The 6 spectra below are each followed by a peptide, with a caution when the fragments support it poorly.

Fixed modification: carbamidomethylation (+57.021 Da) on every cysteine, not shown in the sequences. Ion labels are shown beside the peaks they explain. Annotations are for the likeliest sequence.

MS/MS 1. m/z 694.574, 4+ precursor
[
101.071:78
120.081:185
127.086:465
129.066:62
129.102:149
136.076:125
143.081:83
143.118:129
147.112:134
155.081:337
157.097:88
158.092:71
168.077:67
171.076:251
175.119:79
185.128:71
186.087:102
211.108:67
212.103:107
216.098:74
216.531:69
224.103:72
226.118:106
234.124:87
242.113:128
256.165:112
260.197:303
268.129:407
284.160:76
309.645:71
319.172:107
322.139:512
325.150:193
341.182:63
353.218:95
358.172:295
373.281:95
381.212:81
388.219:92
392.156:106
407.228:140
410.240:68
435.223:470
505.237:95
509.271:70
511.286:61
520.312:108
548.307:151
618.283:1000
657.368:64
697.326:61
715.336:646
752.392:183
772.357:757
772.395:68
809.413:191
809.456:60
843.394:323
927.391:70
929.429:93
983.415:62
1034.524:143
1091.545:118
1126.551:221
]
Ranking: no confident match

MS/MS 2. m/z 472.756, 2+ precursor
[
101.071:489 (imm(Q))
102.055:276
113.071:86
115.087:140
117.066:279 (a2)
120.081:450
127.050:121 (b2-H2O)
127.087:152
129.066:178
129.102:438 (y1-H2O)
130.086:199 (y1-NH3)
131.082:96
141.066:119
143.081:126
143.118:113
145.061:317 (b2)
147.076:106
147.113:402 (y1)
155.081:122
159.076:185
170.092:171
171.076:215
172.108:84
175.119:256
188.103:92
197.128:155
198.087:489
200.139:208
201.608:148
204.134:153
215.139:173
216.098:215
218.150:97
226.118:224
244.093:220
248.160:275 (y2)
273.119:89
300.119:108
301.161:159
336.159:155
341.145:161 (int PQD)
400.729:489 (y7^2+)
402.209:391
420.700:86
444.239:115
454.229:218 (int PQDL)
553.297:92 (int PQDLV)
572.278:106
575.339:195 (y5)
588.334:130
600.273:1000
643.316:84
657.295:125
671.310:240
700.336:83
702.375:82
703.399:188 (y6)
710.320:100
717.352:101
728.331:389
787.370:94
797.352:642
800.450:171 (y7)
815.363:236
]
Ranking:
1. GSPQDLVTK | good

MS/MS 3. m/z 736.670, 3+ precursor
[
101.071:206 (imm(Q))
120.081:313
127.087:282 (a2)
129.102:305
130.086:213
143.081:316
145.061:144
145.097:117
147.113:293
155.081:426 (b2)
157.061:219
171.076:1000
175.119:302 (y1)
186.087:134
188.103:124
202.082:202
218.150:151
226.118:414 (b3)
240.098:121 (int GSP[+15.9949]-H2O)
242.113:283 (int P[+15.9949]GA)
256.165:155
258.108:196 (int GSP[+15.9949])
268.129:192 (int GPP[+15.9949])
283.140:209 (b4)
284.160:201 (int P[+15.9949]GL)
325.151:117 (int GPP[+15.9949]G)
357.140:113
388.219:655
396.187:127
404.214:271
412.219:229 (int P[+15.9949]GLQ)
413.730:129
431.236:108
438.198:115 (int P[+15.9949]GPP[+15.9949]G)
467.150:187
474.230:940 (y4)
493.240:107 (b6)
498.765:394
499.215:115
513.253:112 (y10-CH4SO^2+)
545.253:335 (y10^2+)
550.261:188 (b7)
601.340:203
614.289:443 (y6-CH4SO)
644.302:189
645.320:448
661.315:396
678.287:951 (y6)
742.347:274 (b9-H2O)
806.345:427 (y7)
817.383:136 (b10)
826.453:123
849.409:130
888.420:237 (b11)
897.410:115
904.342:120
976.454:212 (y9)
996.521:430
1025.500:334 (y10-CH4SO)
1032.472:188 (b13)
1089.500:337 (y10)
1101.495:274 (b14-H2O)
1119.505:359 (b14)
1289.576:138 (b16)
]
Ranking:
1. GPAGPP[+15.9949]GPP[+15.9949]GASGSP[+15.9949]GLQGM[+15.9949]P[+15.9949]GER | tentative
2. GPAGP[+15.9949]PGPP[+15.9949]GASGSP[+15.9949]GLQGM[+15.9949]P[+15.9949]GER | speculative

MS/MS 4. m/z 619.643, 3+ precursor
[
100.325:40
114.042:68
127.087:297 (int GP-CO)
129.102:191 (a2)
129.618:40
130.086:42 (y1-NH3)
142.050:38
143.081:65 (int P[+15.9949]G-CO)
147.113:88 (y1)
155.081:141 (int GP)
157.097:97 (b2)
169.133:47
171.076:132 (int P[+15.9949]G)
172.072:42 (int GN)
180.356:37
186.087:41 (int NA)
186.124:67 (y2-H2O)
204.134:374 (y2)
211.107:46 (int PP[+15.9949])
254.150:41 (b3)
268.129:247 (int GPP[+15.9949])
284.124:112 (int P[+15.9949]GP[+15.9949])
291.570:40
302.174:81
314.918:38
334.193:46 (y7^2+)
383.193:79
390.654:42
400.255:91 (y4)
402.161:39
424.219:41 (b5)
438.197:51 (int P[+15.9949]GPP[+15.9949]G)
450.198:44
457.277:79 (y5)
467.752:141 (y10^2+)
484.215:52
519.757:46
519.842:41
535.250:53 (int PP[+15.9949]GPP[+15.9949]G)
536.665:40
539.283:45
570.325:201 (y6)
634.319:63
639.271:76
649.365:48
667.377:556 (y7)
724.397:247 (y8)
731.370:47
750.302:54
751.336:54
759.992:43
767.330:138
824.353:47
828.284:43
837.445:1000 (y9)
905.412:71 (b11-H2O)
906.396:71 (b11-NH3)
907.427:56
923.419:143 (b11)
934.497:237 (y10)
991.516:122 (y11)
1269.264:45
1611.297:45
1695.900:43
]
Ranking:
1. VGPP[+15.9949]GP[+15.9949]SGNAGPP[+15.9949]GPP[+15.9949]GPVGK | fair

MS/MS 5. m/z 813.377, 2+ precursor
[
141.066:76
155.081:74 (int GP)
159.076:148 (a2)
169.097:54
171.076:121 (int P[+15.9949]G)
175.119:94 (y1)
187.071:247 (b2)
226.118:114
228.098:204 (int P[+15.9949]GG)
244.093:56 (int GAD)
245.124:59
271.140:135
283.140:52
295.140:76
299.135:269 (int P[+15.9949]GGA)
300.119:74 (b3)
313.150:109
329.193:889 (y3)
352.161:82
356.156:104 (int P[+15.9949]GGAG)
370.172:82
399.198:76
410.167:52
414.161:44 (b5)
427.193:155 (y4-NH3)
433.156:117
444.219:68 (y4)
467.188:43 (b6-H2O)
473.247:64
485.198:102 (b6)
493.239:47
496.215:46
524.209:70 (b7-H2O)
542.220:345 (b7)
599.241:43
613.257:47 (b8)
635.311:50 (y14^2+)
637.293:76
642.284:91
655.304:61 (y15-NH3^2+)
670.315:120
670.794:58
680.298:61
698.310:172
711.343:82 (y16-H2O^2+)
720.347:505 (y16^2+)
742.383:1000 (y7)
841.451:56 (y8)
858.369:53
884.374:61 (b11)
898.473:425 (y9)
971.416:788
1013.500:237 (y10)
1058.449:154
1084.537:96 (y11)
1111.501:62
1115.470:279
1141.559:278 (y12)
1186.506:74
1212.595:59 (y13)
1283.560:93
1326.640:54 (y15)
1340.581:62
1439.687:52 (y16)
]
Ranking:
1. GEP[+15.9949]GGAGADGVP[+15.9949]GKDGPR | fair

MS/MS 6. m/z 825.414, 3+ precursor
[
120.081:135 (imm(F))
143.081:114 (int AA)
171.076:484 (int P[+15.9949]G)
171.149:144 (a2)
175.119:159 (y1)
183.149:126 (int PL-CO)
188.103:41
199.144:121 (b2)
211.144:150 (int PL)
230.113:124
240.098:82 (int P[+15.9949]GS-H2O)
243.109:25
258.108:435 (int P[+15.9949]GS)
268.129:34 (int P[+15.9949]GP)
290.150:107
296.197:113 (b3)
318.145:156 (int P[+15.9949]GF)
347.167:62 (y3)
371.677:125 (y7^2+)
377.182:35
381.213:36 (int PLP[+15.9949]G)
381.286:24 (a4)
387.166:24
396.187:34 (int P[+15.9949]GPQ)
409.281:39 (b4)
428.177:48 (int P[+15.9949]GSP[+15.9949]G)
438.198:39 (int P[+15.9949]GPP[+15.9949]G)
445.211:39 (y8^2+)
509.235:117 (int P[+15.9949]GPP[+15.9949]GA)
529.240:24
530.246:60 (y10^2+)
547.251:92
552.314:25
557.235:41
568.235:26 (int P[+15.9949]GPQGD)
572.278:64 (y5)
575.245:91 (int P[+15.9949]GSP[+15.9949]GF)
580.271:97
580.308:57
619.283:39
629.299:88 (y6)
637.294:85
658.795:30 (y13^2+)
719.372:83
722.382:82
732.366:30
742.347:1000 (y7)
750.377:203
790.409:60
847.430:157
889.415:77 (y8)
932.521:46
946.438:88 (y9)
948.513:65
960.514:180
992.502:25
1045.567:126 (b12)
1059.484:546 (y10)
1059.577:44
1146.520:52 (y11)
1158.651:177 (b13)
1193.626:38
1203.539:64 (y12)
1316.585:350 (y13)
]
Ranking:
1. VVPLP[+15.9949]GPP[+15.9949]GAAGLP[+15.9949]GSP[+15.9949]GFP[+15.9949]GPQGDR | fair

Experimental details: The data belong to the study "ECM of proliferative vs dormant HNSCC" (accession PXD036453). The study's record names Homo sapiens and Mus musculus. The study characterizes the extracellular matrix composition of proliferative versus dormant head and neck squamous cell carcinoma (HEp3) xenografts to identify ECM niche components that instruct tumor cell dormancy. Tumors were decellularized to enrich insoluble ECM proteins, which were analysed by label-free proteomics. Tumors mechanically disrupted, decellularized by sequential buffer extraction (CNCS kit) to enrich insoluble ECM; reduced (DTT), alkylated, PNGaseF-deglycosylated, Lys-C/trypsin digested, desalted; label-free LC-MS/MS on Orbitrap. Proteolysis: trypsin. What were the spectra measured on? LTQ Orbitrap Velos.